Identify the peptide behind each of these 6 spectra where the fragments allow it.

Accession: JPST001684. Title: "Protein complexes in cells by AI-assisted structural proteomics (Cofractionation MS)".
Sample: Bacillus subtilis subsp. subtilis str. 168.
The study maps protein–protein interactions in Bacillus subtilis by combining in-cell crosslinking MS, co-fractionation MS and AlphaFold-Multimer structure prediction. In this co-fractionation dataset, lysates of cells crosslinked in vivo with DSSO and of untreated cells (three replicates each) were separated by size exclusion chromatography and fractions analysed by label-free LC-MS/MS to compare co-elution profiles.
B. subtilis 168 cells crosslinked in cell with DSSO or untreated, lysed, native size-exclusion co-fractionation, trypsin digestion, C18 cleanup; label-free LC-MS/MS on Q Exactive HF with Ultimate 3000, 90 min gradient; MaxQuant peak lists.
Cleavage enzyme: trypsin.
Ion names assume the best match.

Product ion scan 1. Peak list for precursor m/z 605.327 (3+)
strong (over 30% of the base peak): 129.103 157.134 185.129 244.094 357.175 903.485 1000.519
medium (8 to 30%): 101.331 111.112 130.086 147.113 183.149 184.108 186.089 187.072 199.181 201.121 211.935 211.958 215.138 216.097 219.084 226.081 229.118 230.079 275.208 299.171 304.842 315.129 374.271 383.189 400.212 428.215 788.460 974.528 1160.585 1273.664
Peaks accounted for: 147.11 y1, 275.21 y2, 374.27 y3, 788.46 y8, 903.49 y9, 974.53 y10, 1160.59 y12, 1273.66 y13, 185.13 b2, 299.17 b3, 428.22 b4, 129.10 y1-H2O, 130.09 y1-NH3, 157.13 a2, 186.09 internal-AN, 187.07 internal-DA, 201.12 internal-LD-CO, 216.10 internal-NT, 226.08 internal-NE-H2O, 229.12 internal-LD, 244.09 internal-NE, 315.13 internal-ANE, 357.18 internal-NEI
Sequence: LANEILDAAN[+0.9840]NTGAAVKK 95%
Mods: deamidation on N10; From protein: Small ribosomal subunit protein uS7 (rpsG, P21469)

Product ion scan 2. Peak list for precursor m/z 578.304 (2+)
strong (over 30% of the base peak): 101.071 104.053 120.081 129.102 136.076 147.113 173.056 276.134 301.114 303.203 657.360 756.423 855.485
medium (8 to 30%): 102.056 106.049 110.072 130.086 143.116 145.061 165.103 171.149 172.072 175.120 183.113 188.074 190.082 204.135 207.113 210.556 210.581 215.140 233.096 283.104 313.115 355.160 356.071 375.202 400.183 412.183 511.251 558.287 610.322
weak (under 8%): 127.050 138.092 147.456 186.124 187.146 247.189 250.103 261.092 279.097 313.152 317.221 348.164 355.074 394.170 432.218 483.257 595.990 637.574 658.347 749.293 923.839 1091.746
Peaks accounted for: 147.11 y1, 317.22 y3, 558.29 y6, 657.36 y7, 756.42 y8, 855.49 y9, 173.06 b2, 301.11 b3, 400.18 b4, 129.10 y1-H2O, 130.09 y1-NH3, 283.10 b3-H2O, 145.06 a2, 313.12 internal-N[-17.0265]GSA, 101.07 imm. Q
Sequence: DGQVVVN[-17.0265]GSAVK 70%

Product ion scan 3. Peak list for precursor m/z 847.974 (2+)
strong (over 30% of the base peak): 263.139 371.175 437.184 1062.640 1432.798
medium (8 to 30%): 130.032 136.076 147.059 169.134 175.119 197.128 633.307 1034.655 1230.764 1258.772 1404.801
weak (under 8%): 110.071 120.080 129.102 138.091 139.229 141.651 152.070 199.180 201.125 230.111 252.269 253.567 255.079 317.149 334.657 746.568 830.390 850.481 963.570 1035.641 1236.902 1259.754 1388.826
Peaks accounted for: 263.14 y2, 437.18 y3, 633.31 y5, 850.48 b8, 963.57 b9, 1062.64 b10, 1258.77 b12, 1432.80 b13, 1230.76 a12, 169.13 internal-VP-CO, 197.13 internal-VP, 371.18 internal-PVC[+71.0371], 120.08 imm. F
Sequence: IGIRPGQQIVPVC[+71.0371]PF 85%
From protein: Putative aminopeptidase YtoP (ytoP, O34924)

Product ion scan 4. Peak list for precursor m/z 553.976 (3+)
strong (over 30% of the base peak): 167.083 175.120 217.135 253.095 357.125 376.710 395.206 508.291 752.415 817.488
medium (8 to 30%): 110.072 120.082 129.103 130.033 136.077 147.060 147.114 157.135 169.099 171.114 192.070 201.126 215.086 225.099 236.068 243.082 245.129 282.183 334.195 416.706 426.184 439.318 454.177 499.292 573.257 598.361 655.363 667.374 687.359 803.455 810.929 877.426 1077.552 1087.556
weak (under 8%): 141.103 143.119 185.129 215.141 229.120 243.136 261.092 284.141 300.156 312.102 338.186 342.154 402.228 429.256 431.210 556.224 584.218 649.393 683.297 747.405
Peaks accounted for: 147.11 y1, 649.39 y5, 817.49 y7, 499.29 b5, 598.36 b6, 129.10 y1-H2O, 120.08 imm. F
Sequence: KAEAVVC[+71.0371]APALFLEK 50%

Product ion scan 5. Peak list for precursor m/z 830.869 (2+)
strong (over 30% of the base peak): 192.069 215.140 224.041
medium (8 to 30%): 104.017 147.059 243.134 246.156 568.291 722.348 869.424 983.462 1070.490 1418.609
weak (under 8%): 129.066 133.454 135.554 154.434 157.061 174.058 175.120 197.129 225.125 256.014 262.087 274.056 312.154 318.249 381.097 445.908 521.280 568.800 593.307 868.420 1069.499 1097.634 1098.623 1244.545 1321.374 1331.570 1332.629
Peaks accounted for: 175.12 y1, 246.16 y2, 593.31 y5, 722.35 y6, 869.42 y7, 983.46 y8, 1070.49 y9, 1244.55 y10, 1331.57 y11, 1418.61 y12, 243.13 b2, 225.13 b2-H2O, 312.15 b3-H2O, 215.14 a2
Sequence: EISSC[+71.0371]SNFEAFQ[+0.9840]AR 70%

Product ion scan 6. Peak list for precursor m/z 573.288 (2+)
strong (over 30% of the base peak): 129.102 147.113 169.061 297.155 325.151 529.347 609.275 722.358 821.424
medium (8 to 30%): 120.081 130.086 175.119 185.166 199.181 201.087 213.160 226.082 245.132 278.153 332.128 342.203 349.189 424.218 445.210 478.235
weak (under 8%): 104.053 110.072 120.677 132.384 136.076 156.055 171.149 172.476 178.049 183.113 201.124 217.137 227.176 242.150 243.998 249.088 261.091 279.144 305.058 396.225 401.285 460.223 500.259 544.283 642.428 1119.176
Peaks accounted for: 147.11 y1, 278.15 y2, 349.19 y3, 478.24 y4, 609.28 y5, 722.36 y6, 821.42 y7, 169.06 b2, 226.08 b3, 325.15 b4, 424.22 b5, 129.10 y1-H2O, 130.09 y1-NH3, 460.22 y4-H2O, 297.16 a4, 396.23 a5, 185.17 internal-VL-CO, 201.09 internal-EA, 213.16 internal-VL, 217.14 internal-LM-CO, 245.13 internal-LM, 261.09 internal-ME, 332.13 internal-MEA, 445.21 internal-LMEA, 104.05 imm. M
Sequence: AN[-17.0265]GVVLMEAMK 75%